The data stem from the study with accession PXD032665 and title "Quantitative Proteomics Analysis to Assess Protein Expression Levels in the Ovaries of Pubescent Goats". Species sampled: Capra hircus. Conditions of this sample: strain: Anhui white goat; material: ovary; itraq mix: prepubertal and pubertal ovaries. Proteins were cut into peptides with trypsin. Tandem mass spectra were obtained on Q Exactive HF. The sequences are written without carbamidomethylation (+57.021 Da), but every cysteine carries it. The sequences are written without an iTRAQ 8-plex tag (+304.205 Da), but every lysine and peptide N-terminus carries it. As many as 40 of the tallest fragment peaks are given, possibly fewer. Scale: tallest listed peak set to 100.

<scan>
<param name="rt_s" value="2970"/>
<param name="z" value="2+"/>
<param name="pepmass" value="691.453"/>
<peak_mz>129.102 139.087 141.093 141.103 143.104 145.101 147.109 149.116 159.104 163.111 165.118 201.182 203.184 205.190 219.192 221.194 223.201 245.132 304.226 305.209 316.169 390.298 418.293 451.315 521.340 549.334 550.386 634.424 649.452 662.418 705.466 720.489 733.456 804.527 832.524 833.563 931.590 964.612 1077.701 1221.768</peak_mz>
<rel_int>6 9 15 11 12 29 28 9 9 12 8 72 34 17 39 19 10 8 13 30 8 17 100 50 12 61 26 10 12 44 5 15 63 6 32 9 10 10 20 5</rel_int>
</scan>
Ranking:
- LMLAVVK [confident]
Molecular formula: C50[13C]14H116N14[15N]2O14S | Matched intensity: 57% | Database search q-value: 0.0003 | Observed mass: 1380.891 Da | Order not shown by the fragments: none
Marked peaks: 418.293 [b(1)] | 733.456 [b(4)] | 549.334 [b(2)] | 451.315 [y(1)] | 662.418 [b(3)] | 832.524 [b(5)] | 305.209 [whole tag] | 550.386 [y(2)] | 390.298 [a(1)] | 720.489 [y(4)] | 521.340 [a(2)] | 649.452 [y(3)] | 931.590 [b(6)] | 964.612 [y(6)] | 634.424 [a(3)] | 245.132 [int. ML] | 316.169 [int. MLA] | 804.527 [a(5)]